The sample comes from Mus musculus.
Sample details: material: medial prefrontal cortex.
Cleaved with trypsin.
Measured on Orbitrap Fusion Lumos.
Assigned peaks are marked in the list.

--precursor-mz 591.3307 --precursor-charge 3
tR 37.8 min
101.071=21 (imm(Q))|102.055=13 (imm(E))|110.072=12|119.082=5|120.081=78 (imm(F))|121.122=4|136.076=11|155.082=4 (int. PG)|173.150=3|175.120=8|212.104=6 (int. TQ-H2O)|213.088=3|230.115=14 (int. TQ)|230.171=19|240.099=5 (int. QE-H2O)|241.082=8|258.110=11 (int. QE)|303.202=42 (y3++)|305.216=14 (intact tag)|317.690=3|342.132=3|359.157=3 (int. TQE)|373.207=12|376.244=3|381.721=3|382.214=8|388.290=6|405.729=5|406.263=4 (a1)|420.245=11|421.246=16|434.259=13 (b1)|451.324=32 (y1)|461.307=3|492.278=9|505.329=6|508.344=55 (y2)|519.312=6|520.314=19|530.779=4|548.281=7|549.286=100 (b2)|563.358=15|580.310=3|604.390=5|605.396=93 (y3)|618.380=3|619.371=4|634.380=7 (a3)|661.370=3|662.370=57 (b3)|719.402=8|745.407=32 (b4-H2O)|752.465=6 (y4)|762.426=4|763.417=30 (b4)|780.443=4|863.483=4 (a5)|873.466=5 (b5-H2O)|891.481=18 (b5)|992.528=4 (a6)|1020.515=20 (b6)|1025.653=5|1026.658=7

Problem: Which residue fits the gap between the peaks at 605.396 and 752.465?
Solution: Between the peaks lies a gap of 147.069, matching phenylalanine (F), for which the residue mass is 147.068.

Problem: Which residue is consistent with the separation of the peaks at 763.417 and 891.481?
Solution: For a gap of 128.064, the match is glutamine (Q), with residue mass 128.059.

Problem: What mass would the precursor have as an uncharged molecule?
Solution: Neutral mass = 3 × (m/z − 1.00728) = 1770.970 Da.

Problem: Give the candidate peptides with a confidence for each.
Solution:
1) (tmtpro)-EDITQEFPGK(tmtpro) (0.99)

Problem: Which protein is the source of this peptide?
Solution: Eukaryotic translation initiation factor 4 gamma 2 (Eif4g2, Q62448), residues 870 to 879.